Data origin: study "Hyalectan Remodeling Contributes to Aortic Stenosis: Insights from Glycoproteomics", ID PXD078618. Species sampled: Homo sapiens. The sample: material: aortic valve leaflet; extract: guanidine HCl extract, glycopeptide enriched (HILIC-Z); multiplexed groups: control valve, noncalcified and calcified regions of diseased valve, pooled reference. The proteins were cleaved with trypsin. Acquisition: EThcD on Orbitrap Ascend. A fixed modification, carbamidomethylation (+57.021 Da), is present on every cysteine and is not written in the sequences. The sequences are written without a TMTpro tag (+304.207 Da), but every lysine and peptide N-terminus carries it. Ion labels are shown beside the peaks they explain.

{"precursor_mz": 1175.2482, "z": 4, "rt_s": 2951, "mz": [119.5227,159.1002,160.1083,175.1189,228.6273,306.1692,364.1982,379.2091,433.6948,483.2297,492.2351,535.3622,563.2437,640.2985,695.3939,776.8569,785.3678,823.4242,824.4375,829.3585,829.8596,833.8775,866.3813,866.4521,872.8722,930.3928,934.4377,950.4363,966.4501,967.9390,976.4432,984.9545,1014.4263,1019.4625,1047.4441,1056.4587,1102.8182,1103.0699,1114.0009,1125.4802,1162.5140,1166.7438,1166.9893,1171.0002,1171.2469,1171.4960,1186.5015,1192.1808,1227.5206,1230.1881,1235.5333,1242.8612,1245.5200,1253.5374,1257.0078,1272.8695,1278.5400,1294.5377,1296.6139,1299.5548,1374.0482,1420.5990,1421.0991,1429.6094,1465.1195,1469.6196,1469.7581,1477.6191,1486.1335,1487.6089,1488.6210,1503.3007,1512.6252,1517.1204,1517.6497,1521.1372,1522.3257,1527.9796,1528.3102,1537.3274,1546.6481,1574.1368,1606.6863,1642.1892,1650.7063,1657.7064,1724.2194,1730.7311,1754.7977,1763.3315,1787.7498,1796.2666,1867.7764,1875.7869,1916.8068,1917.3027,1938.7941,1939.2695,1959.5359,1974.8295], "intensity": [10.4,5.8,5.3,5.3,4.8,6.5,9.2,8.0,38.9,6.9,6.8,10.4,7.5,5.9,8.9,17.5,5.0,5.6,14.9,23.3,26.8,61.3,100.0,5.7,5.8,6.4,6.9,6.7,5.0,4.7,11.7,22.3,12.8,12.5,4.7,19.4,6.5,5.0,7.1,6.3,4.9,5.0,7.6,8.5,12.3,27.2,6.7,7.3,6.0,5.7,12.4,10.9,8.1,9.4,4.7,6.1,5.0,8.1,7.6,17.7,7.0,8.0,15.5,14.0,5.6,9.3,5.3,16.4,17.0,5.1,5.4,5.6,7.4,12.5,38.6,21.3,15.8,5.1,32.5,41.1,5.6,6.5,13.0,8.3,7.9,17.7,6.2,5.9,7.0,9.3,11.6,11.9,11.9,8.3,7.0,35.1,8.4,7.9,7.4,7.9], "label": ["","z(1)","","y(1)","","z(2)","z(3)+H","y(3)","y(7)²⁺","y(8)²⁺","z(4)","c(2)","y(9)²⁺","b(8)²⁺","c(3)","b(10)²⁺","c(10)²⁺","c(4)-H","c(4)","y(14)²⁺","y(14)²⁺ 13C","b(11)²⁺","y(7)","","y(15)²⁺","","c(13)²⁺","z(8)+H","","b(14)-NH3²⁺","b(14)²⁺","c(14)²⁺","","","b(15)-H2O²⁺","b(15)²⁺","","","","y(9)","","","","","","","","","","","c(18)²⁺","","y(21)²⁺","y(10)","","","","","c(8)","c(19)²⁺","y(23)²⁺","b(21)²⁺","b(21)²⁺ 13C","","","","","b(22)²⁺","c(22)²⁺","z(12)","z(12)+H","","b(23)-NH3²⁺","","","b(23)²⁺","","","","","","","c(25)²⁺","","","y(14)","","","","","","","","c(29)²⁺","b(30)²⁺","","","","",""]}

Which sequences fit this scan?
GRCEDIDECLNPSTCPDEQCVNSPGSYQCVPCTEGFR
Confidence: almost certain
Alternative assignments: none

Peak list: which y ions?
y1, y3, y7, y8, y9, y10, y14, y15, y21 and y23.

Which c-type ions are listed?
c2, c3, c4, c8, c10, c13, c14, c18, c19, c22, c25 and c29.

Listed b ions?
b8, b10, b11, b14, b15, b21, b22, b23 and b30.

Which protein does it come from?
Latent-transforming growth factor beta-binding protein 1 (LTBP1, Q14766), residues 994 to 1030.